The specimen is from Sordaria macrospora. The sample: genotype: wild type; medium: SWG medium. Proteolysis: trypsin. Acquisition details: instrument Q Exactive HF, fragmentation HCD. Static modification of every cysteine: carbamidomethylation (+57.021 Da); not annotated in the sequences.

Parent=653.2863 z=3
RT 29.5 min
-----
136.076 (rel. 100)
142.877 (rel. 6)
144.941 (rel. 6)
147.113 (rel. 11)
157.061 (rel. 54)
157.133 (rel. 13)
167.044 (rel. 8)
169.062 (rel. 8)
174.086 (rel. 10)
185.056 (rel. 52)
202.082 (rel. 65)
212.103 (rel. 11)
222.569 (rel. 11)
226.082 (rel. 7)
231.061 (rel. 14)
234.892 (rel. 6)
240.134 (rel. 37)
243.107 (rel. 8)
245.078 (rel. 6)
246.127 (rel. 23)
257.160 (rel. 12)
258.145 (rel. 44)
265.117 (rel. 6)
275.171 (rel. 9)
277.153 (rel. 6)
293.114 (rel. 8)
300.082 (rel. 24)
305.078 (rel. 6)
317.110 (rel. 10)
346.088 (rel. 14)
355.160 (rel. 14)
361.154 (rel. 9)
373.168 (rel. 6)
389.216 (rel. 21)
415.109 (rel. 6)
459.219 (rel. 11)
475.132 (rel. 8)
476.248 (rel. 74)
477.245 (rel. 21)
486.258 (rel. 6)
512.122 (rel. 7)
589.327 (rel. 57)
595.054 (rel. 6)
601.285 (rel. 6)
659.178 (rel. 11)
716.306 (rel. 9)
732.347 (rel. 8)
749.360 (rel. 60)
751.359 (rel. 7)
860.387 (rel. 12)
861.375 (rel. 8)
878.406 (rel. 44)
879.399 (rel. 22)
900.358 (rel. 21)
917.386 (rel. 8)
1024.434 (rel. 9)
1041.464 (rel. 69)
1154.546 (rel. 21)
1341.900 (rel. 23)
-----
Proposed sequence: SNDDDEKIYECLSNQK (99%)
Formula: C79H124N22O34S
Mass error: -0.0 ppm
Bonds covered: 11 of 15
From protein: 26S proteasome regulatory subunit RPN1 (SMACR_04798, A0A8S9A7L0)
Residues: 315-330
Observed mass: 1956.837 Da
Residues the ladder does not order: S1-N2, D4-K7
Interpreted peaks:
-----
136.076 (rel. 100) imm Y
142.877 (rel. 6) unassigned
144.941 (rel. 6) unassigned
147.113 (rel. 11) y1
157.061 (rel. 54) unassigned
157.133 (rel. 13) unassigned
167.044 (rel. 8) unassigned
169.062 (rel. 8) unassigned
174.086 (rel. 10) a2
185.056 (rel. 52) b2-NH3
202.082 (rel. 65) b2
212.103 (rel. 11) unassigned
222.569 (rel. 11) unassigned
226.082 (rel. 7) unassigned
231.061 (rel. 14) internal-DD
234.892 (rel. 6) unassigned
240.134 (rel. 37) unassigned
243.107 (rel. 8) internal-NQ
245.078 (rel. 6) internal-DE
246.127 (rel. 23) unassigned
257.160 (rel. 12) y2-H2O
258.145 (rel. 44) y2-NH3
265.117 (rel. 6) internal-YE-CO
275.171 (rel. 9) y2
277.153 (rel. 6) internal-IY
293.114 (rel. 8) internal-YE
300.082 (rel. 24) b3-NH3
305.078 (rel. 6) unassigned
317.110 (rel. 10) b3
346.088 (rel. 14) internal-DDD
355.160 (rel. 14) unassigned
361.154 (rel. 9) internal-CLS
373.168 (rel. 6) unassigned
389.216 (rel. 21) y3
415.109 (rel. 6) b4-NH3
459.219 (rel. 11) y4-NH3
475.132 (rel. 8) internal-DDDE
476.248 (rel. 74) y4
477.245 (rel. 21) unassigned
486.258 (rel. 6) internal-DEKI
512.122 (rel. 7) unassigned
589.327 (rel. 57) y5
595.054 (rel. 6) unassigned
601.285 (rel. 6) unassigned
659.178 (rel. 11) b6-NH3
716.306 (rel. 9) unassigned
732.347 (rel. 8) unassigned
749.360 (rel. 60) y6
751.359 (rel. 7) unassigned
860.387 (rel. 12) y7-H2O
861.375 (rel. 8) y7-NH3
878.406 (rel. 44) y7
879.399 (rel. 22) unassigned
900.358 (rel. 21) b8-NH3
917.386 (rel. 8) b8
1024.434 (rel. 9) y8-NH3
1041.464 (rel. 69) y8
1154.546 (rel. 21) y9
1341.900 (rel. 23) unassigned
-----